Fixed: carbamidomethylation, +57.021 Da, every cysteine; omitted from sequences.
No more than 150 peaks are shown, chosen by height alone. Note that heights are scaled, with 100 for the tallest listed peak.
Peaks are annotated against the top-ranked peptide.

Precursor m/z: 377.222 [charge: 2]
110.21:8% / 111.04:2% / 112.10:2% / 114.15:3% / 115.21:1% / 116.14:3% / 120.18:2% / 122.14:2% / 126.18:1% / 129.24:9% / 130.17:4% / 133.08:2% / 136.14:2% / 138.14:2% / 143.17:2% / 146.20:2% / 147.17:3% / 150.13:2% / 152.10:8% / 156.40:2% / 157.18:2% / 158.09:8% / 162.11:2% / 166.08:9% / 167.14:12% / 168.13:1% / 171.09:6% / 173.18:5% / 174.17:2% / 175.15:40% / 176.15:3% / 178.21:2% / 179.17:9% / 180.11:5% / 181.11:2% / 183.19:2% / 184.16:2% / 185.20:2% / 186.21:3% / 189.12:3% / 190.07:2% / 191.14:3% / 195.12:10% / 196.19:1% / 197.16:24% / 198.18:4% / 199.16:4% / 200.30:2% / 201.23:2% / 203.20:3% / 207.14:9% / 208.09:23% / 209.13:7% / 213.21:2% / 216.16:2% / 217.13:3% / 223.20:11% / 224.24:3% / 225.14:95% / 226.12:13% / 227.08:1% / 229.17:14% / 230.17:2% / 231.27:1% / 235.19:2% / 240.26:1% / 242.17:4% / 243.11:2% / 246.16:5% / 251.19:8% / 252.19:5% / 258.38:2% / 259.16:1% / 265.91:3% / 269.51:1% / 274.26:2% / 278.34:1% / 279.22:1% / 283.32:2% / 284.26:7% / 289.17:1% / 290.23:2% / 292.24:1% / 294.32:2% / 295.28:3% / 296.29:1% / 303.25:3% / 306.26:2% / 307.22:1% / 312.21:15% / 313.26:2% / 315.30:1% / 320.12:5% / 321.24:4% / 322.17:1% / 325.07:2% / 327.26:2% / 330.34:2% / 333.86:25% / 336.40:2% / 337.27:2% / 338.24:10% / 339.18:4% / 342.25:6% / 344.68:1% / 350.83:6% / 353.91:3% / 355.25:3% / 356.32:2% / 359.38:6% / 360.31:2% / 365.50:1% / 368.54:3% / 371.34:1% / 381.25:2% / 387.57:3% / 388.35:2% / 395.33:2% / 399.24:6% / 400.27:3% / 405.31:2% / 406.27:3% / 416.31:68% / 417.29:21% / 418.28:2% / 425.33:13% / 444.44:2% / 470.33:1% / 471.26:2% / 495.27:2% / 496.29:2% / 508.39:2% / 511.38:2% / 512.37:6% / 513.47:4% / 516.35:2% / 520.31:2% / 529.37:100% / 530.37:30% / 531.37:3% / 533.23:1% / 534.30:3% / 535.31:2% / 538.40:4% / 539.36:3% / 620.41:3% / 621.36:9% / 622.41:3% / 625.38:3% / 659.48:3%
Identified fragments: y1 (175.15), y3 (359.38), y5 (529.37), y6²⁺ (333.86), b2 (225.14), b2-H2O (207.14), b3-H2O (306.26), a2 (197.16), y5 M+1 (530.37)
Assignment: SHVAALR (prob. 80%)

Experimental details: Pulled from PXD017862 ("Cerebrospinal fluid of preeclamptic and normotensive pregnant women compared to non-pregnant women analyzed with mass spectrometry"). The analysed material came from Homo sapiens. The digest was prepared with trypsin. The instrument was Orbitrap Fusion Lumos. The fragment scans are low resolution (about ±0.5 m/z).